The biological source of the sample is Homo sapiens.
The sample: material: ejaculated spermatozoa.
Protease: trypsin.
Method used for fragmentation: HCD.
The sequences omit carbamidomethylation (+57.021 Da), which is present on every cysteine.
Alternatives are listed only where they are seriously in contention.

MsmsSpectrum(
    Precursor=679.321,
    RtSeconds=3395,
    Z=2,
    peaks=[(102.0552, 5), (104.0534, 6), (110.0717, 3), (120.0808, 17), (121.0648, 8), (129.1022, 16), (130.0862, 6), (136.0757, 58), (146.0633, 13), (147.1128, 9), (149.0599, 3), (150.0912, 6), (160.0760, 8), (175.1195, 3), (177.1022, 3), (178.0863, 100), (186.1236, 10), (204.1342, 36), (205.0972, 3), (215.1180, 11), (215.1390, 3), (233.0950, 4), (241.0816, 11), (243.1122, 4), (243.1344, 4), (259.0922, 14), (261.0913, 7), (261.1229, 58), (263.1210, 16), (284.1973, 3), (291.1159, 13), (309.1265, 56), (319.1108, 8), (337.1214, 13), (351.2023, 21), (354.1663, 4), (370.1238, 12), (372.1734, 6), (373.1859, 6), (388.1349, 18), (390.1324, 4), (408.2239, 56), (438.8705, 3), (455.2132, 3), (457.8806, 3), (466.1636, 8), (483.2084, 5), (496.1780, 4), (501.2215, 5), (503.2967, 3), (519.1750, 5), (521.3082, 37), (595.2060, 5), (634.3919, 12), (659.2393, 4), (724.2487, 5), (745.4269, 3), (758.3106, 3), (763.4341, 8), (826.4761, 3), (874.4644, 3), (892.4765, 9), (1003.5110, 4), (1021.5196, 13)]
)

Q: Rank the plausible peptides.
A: [Acetyl]-YMEEEILGFGK (99%)

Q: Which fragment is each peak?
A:
| m/z | ion |
|---|---|
| 147.11 | y1 |
| 204.13 | y2 |
| 351.20 | y3 |
| 408.22 | y4 |
| 521.31 | y5 |
| 634.39 | y6 |
| 763.43 | y7 |
| 892.48 | y8 |
| 1021.52 | y9 |
| 337.12 | b2 |
| 466.16 | b3 |
| 595.21 | b4 |
| 724.25 | b5 |
| 129.10 | y1-H2O |
| 130.09 | y1-NH3 |
| 186.12 | y2-H2O |
| 745.43 | y7-H2O |
| 874.46 | y8-H2O |
| 1003.51 | y9-H2O |
| 319.11 | b2-H2O |
| 178.09 | a1 |
| 309.13 | a2 |
| 177.10 | internal GF-CO |
| 205.10 | internal GF |
| 215.14 | internal EI-CO |
| 233.10 | internal ME-CO |
| 241.08 | internal EE-H2O |
| 243.13 | internal EI |
| 259.09 | internal EE |
| 261.09 | internal ME |
| 284.20 | internal ILG |
| 354.17 | internal EEI-H2O |
| 370.12 | internal EEE-H2O |
| 372.17 | internal EEI |
| 388.13 | internal EEE |
| 390.13 | internal MEE |
| 501.22 | internal EEEI |
| 519.18 | internal MEEE |
| 102.06 | immonium E |
| 104.05 | immonium M |
| 120.08 | immonium F |
| 136.08 | immonium Y |

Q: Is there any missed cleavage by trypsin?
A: There are none.